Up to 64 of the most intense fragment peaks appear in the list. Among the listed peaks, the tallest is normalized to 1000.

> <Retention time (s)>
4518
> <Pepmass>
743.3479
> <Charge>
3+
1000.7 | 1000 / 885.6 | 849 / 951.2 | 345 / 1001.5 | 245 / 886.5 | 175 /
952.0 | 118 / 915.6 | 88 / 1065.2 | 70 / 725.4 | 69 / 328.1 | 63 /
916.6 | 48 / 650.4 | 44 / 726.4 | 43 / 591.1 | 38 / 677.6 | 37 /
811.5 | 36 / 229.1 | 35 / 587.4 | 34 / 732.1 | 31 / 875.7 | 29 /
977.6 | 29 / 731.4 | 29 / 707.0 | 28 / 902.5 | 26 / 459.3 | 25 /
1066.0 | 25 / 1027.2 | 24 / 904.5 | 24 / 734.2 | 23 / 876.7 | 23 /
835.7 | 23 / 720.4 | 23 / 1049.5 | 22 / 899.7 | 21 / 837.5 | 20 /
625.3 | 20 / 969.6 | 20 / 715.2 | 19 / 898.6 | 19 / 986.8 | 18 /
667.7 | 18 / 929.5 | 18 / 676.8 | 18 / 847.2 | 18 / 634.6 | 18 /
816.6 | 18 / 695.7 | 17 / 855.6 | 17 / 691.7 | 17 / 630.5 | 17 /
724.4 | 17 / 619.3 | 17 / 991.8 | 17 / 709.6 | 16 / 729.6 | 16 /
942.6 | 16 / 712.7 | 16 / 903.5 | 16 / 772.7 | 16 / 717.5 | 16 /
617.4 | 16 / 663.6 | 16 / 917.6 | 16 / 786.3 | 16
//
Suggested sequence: VEVMPEMIGHFFGEFAMTR
How sure: 99%
Close rivals: none in contention
Modifications: none; Bond coverage: 8 of 18; Residues the ladder does not order: P5-M7, G9-F12, G13-E14, F15-R19
Interpreted peaks: 229.1 is b(2) | 328.1 is b(3) | 459.3 is b(4) | 625.3 is y(5) | 650.4 is y(11)^2 | 707.0 is y(12)^2 | 811.5 is y(7) | 885.6 is y(15)^2 | 951.2 is y(16)^2 | 1000.7 is y(17)^2 | 1065.2 is y(18)^2

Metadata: Cleavage enzyme: trypsin. Note that the data were acquired on LTQ Orbitrap Velos with CID fragmentation. Fragment tolerance: 0.5 m/z.